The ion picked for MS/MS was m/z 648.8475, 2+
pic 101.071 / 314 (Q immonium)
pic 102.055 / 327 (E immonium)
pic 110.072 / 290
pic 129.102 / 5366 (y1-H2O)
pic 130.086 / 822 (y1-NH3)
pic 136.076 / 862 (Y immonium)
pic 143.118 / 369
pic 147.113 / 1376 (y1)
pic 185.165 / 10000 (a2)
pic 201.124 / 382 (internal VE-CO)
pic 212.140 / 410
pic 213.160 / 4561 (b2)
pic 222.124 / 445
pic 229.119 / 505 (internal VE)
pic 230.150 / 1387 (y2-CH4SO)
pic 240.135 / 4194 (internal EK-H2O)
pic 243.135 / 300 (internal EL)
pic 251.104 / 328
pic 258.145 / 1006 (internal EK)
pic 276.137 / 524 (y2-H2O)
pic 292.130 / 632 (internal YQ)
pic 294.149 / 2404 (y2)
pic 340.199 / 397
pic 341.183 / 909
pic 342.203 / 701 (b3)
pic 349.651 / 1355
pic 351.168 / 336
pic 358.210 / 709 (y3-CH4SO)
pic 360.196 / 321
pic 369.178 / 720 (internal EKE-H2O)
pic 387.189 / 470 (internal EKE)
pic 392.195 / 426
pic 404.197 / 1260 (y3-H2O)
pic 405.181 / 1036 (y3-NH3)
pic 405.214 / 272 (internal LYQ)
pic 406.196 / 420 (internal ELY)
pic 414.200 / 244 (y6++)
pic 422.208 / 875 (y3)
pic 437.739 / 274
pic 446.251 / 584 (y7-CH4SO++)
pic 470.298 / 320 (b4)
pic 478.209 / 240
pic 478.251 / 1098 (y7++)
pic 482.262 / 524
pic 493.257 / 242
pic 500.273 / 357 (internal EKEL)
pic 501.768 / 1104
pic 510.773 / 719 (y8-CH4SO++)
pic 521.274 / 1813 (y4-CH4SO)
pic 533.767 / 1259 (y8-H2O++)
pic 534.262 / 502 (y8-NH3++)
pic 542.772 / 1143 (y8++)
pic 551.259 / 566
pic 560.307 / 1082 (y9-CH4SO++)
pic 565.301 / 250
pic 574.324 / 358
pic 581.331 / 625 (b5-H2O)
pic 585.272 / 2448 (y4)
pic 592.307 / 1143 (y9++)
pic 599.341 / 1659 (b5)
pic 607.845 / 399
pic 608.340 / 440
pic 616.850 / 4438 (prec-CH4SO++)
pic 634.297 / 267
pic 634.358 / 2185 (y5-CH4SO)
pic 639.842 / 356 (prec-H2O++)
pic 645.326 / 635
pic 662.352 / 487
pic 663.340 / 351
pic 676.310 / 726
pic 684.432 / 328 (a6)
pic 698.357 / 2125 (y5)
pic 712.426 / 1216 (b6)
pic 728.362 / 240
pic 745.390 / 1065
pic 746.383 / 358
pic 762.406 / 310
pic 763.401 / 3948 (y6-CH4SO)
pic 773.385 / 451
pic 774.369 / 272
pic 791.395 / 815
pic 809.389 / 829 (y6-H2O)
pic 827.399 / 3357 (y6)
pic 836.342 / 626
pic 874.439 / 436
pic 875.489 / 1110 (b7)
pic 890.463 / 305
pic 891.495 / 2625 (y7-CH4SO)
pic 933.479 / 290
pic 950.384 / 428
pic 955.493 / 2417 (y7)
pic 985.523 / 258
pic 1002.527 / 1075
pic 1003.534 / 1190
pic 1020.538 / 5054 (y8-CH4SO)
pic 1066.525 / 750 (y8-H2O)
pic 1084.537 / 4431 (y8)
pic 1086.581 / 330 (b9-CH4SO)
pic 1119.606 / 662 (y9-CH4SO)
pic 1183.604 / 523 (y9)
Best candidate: LVEKELYQM(+15.99)K (99%)
Chemical formula: C58H97N13O18S; Calculated monoisotopic mass: 1295.6795 Da; Intensity explained: 82%; Bond coverage: 9 of 9

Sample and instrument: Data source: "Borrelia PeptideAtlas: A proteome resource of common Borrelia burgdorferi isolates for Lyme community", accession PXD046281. The analysed material came from Borreliella burgdorferi. Conditions of this sample: run type: fraction series; strain: B31-5A4; extract: total proteome, high pH reversed-phase fractionation; fraction: fraction 2.